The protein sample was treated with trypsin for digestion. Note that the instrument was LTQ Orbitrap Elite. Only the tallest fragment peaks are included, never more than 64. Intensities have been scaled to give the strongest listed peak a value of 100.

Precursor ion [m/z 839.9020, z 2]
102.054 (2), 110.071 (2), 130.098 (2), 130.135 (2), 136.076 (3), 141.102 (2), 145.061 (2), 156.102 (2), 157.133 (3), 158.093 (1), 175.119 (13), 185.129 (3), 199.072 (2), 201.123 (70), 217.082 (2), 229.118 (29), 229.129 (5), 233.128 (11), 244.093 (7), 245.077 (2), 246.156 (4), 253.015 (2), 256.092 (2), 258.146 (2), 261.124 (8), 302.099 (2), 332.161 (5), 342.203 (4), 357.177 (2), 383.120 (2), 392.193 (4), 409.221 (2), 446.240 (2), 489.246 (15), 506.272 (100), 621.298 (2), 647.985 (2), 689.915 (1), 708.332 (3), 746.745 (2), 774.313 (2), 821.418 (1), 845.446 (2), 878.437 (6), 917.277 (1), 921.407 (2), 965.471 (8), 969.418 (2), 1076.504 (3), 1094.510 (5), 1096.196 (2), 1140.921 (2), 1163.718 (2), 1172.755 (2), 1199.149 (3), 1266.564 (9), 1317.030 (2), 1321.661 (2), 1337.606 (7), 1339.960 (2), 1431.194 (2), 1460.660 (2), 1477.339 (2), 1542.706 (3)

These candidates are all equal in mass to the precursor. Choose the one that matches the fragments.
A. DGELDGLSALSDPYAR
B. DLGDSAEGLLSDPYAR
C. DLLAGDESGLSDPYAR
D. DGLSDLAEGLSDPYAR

(C)
In terms of matched b and y ions, the counts are 8 for A, 8 for B, 14 for C and 8 for D.

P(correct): 99%
Peaks accounted for:
102.05  Imm-E
136.08  Imm-Y
145.06  int SG
157.13  int LA-CO
158.09  y1-NH3
175.12  y1
185.13  int LA
199.07  int ES-H2O
201.12  a2
217.08  int ES
229.12  b2
229.13  y2-NH3
233.13  int PY-CO
244.09  int AGD
245.08  int DE
246.16  y2
258.15  int SGL
261.12  int PY
302.10  int GDE
332.16  int PYA
342.20  b3
357.18  int LAGD
392.19  y3-NH3
409.22  y3
489.25  y4-NH3
506.27  y4
621.30  y5
708.33  y6
821.42  y7
878.44  y8
965.47  y9
1076.50  y10-H2O
1094.51  y10
1266.56  y12
1337.61  y13